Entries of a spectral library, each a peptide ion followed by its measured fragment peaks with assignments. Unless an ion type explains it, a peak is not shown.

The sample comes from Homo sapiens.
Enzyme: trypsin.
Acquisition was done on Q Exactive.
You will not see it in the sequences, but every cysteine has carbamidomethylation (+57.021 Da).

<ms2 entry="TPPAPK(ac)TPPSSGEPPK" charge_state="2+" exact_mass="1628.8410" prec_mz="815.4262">
<mz>126.091 129.102 130.086 141.102 147.113 169.097 171.113 181.097 195.113 199.108 226.155 244.165 266.150 268.165 278.149 296.160 323.208 339.203 341.218 349.187 351.203 367.197 369.213 436.253 533.308 537.302 555.241 614.317 616.346 623.327 632.332 634.355 667.850 716.378 735.406 755.900 764.903 798.398 806.420 877.441 895.451 996.499 1166.608 1245.644 1263.658 1289.635 1334.691 1431.745</mz>
<y>6 10 4 7 9 6 81 4 7 51 4 18 15 22 18 28 8 14 100 12 7 42 24 5 4 4 24 3 4 5 88 9 5 16 8 3 80 6 6 4 85 29 5 5 78 9 11 54</y>
<ion>"imm(K(ac)-NH3)" "y1-H2O+" "y1-NH3+" "int. PA-CO" "y1+" "int. PA" "a2+" "b2-H2O+" "int. PP" "b2+" "y2-H2O+" "y2+" "int. PPA" "a3+" "b3-H2O+" "b3+" "y3-H2O+" "a4+" "y3+" "b4-H2O+" "int. PK(ac)T-H2O" "b4+" "int. PK(ac)T" "int. PAPK(ac)" "int. PPAPK(ac)" "int. PAPK(ac)T" "int. PPSSGE" "y6+" "b6-H2O+" "y12-H2O++" "y12++" "b6+" "y13++" "y14++" "b7+" "y15-H2O++" "y15++" "y8+" "precursor-H2O++" "y9-H2O+" "y9+" "y10+" "y11+" "y12-H2O+" "y12+" "b13+" "y13+" "y14+"</ion>
</ms2>
P(correct): 90%

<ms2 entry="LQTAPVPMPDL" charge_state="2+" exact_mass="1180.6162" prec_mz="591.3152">
<mz>132.102 169.133 185.092 197.129 201.105 213.087 225.123 229.100 242.150 247.129 252.134 268.165 270.144 283.140 294.181 301.150 325.187 326.168 343.197 344.181 369.212 396.223 414.235 425.221 441.179 475.221 493.274 511.287 572.274 582.364 610.355 768.391 810.452 820.438 821.427 838.443</mz>
<y>3 7 9 9 7 41 3 12 15 8 2 2 3 2 4 1 9 4 6 100 4 9 5 5 4 3 2 2 12 1 8 2 1 2 1 2</y>
<ion>"y1+" "int. PV-CO" "int. PD-CO" "int. PV" "int. PM-CO" "int. PD" "b2-NH3+" "int. PM" "b2+" "y2+" "int. TAP-H2O" "int. APV" "int. TAP" "int. QTA-H2O" "int. PVP" "int. QTA" "b3-H2O+" "b3-NH3+" "b3+" "y3+" "int. TAPV" "b4-H2O+" "b4+" "int. PVPM" "int. PMPD" "y4+" "b5-H2O+" "b5+" "y5+" "a6+" "b6+" "y7+" "a8+" "b8-H2O+" "b8-NH3+" "b8+"</ion>
</ms2>
P(correct): 99%

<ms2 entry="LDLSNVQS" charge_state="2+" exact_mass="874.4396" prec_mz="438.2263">
<mz>101.071 106.050 186.123 201.123 202.082 214.118 216.097 217.081 228.134 229.118 234.108 301.150 315.166 316.147 342.203 411.224 414.234 429.236 430.192 515.282 525.266 543.276 625.318 642.345</mz>
<y>68 100 12 54 30 10 55 64 18 62 22 21 31 11 26 16 17 10 20 5 32 36 6 16</y>
<ion>"imm(Q)" "y1+" "int. NV-CO" "a2+" "int. SN" "int. NV" "y2-H2O+" "y2-NH3+" "int. VQ" "b2+" "y2+" "int. SNV" "y3-H2O+" "y3-NH3+" "b3+" "b4-H2O+" "int. LSNV" "b4+" "y4-NH3+" "a5+" "b5-H2O+" "b5+" "b6-NH3+" "b6+"</ion>
</ms2>
P(correct): 99%

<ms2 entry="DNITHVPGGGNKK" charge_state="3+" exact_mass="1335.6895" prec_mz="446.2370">
<mz>110.071 129.102 130.086 147.113 155.082 202.082 209.140 212.066 213.050 230.077 237.134 239.113 252.151 275.208 329.187 334.186 338.182 352.198 383.167 440.562 451.267 497.774 503.294 511.261 553.272 554.316 560.315 563.256 564.241 581.266 640.346 657.366 663.309 680.337 756.435 893.493</mz>
<y>29 23 8 10 4 11 13 9 12 37 17 32 5 4 49 6 26 15 4 3 6 14 11 15 4 9 33 8 12 11 5 100 9 6 14 3</y>
<ion>"imm(H)" "y1-H2O+" "y1-NH3+" "y1+" "int. PG" "a2+" "int. HV-CO" "b2-H2O+" "b2-NH3+" "b2+" "int. HV" "int. TH" "y5++" "y2+" "y7++" "int. HVP" "int. THV" "int. ITH" "int. PGGGN" "precursor-NH3+++" "int. ITHV" "y10++" "y5+" "int. PGGGNK" "a5+" "y11++" "y6+" "b5-H2O+" "b5-NH3+" "b5+" "y7-NH3+" "y7+" "b6-NH3+" "b6+" "y8+" "y9+"</ion>
</ms2>
P(correct): 99%